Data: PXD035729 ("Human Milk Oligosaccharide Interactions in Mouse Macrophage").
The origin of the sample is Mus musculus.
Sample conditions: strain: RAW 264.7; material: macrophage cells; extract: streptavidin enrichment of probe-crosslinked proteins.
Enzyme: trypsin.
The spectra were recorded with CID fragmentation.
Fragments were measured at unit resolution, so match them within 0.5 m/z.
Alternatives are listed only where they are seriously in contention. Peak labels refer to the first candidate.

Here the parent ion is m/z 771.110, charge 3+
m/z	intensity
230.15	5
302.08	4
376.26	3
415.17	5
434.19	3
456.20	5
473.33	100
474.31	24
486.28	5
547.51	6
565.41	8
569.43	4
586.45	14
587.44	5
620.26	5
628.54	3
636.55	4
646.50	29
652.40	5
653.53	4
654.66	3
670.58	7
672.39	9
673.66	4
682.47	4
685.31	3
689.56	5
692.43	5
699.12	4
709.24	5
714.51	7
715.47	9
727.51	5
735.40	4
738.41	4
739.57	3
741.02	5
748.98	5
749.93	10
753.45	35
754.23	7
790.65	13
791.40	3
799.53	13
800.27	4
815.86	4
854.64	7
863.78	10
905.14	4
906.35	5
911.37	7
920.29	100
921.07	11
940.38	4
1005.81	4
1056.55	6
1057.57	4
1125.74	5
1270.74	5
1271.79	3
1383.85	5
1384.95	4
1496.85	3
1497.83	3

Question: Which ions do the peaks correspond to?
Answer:
| m/z | ion |
|---|---|
| 302.08 | b2 |
| 376.26 | y1 |
| 415.17 | b3 |
| 473.33 | y2 |
| 474.31 | y2 iso1 |
| 486.28 | b4 |
| 569.43 | y3-NH3 |
| 586.45 | y3 |
| 587.44 | y3 iso1 |
| 628.54 | y9(2+) |
| 692.43 | b12(2+) |
| 748.98 | b13(2+) |
| 790.65 | b14-H2O(2+) or y12-H2O(2+) |
| 799.53 | y12(2+) or b14(2+) |
| 863.78 | b15(2+) |
| 920.29 | b16(2+) |
| 1005.81 | y16(2+) |
| 1056.55 | b9 |
| 1057.57 | b9 iso1 |
| 1270.74 | b11 |
| 1271.79 | b11 iso1 |
| 1383.85 | b12 |
| 1384.95 | b12 iso1 |
| 1496.85 | b13 |
| 1497.83 | b13 iso1 |

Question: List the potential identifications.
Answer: DWLADINDITILLTQIPK[+229.1629] (0.99)

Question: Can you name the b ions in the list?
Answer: b2, b3, b4, b9, b11, b12, b13, b15 and b16.

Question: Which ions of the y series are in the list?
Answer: y1, y2, y3, y9 and y16.

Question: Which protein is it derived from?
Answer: Lysosomal acid lipase/cholesteryl ester hydrolase (Lipa, Q9Z0M5), residues 343 to 360.